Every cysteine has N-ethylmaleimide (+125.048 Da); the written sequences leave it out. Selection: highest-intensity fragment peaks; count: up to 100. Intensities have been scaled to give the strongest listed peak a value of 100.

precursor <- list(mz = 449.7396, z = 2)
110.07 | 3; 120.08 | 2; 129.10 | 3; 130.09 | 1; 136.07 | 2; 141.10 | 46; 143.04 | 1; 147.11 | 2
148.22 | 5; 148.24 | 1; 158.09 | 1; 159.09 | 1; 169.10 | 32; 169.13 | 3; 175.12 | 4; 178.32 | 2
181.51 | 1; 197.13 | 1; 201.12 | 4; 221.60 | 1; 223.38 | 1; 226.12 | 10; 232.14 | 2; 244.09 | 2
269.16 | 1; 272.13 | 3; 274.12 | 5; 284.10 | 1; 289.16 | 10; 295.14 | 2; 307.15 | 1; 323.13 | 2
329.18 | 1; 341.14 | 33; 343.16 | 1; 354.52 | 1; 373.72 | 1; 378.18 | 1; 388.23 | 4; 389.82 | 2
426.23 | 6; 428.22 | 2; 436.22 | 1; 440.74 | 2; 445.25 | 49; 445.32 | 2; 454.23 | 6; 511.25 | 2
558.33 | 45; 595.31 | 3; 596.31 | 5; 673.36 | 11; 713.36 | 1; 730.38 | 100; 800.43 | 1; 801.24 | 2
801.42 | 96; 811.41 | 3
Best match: APDGLGNVR (favoured, 65%); else APGDGLNVR (outside chance, 5%)
Precursor neutral mass: 897.465 Da
Fragment annotation for the first candidate: 175.12 y1+ | 388.23 y3+ | 445.25 y4+ | 558.33 y5+ | 730.38 y7+ | 169.10 b2+ | 341.14 b4+ | 454.23 b5+ | 511.25 b6+ | 158.09 y1-NH3+ | 428.22 y4-NH3+ | 713.36 y7-NH3+ | 436.22 b5-H2O+ | 141.10 a2+ | 426.23 a5+ | 440.74 prec-H2O++ | 343.16 DGLG internal

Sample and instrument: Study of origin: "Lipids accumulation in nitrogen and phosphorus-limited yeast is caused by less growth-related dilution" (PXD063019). Species in the dataset: Yarrowia lipolytica and Rhodotorula toruloides. The peptides result from digestion with trypsin. Precursors were fragmented using HCD.